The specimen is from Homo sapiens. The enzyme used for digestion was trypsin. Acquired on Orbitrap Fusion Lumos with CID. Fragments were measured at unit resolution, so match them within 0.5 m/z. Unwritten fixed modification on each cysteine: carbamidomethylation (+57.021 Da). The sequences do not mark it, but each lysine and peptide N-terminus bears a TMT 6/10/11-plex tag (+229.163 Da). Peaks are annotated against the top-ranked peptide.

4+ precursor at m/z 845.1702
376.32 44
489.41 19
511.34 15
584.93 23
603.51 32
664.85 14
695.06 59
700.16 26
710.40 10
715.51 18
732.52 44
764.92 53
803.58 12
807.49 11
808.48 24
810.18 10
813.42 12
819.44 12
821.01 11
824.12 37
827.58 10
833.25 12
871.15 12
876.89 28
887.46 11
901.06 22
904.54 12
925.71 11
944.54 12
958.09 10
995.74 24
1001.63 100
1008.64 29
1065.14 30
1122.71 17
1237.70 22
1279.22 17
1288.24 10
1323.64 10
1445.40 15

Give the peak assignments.
y1 +K = 376.32, y2 +L = 489.41, y3 +N = 603.51, y4 +E = 732.52, y5 +A = 803.58, y6 +T = 904.54, y15^2 = 925.71, b7^2 = 511.34, b8^2 +F = 584.93, b9^2 +C = 664.85, b11^2 +AE = 764.92, b12^2 +S = 808.48, b14^2 +AN = 901.06, b15^2 +S = 944.54, b16^2 +Q = 1008.64, b17^2 +I = 1065.14, b18^2 +D = 1122.71, b20^2 +TE = 1237.70, b21^2 +T = 1288.24, b22^2 +A = 1323.64, b24^2 +EN = 1445.40, y4-NH3 = 715.51, b21-H2O^2 = 1279.22

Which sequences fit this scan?
SHLPEDLFCAESANSQIDTETAENLK (very strong, 99%)

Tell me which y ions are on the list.
y1, y2, y3, y4, y5, y6 and y15.